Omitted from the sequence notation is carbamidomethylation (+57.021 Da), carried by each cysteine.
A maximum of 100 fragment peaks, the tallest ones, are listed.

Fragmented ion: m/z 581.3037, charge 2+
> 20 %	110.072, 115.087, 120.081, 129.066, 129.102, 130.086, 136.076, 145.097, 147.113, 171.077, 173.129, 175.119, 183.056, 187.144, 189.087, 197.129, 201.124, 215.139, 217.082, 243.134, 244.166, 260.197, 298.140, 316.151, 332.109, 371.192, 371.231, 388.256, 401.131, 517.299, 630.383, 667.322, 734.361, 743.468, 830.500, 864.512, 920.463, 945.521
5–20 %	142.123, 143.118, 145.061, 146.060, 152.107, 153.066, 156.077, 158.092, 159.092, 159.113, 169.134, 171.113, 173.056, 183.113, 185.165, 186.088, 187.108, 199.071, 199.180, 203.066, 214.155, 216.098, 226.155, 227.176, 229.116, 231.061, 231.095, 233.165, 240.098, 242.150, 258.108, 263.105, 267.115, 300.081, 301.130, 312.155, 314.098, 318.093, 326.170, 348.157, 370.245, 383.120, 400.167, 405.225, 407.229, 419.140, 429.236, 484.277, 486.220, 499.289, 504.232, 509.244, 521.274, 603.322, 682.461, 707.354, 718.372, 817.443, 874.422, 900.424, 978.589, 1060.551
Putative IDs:
  TDDSILEQLK - near certain, 99%
Precursor mass error: +0.3 ppm
Matched intensity: 39%
Cleavages seen: 9 of 9
Neutral mass: 1160.593 Da
Order taken from the database: none
Assignments:
* 147.113 = y1+
* 260.197 = y2+
* 388.256 = y3+
* 517.299 = y4+
* 630.383 = y5+
* 743.468 = y6+
* 830.500 = y7+
* 945.521 = y8+
* 1060.551 = y9+
* 217.082 = b2+
* 332.109 = b3+
* 419.140 = b4+
* 129.102 = y1-H2O+
* 130.086 = y1-NH3+
* 370.245 = y3-H2O+
* 371.231 = y3-NH3+
* 499.289 = y4-H2O+
* 199.071 = b2-H2O+
* 314.098 = b3-H2O+
* 401.131 = b4-H2O+
* 189.087 = a2+
* 298.140 = int DSI-H2O
* 300.081 = int DDS-H2O
* 316.151 = int DSI
* 318.093 = int DDS
* 371.192 = int LEQ
* 429.236 = int DSIL
* 484.277 = int ILEQ

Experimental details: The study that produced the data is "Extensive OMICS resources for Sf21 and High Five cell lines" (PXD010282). Species in the dataset: Spodoptera frugiperda and Trichoplusia ni. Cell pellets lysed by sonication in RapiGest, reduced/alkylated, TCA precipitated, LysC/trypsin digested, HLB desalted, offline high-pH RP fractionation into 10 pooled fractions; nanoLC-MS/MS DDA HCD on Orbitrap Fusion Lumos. Recorded for this sample: strain: Sf21; material: cells; extract: tryptic peptides, high pH reversed-phase prefractionated; method: MaxQuant Andromeda peak list, HCD FTMS. The sample was digested using trypsin. Fragments with a clear isotope pattern were recalculated as singly charged ions.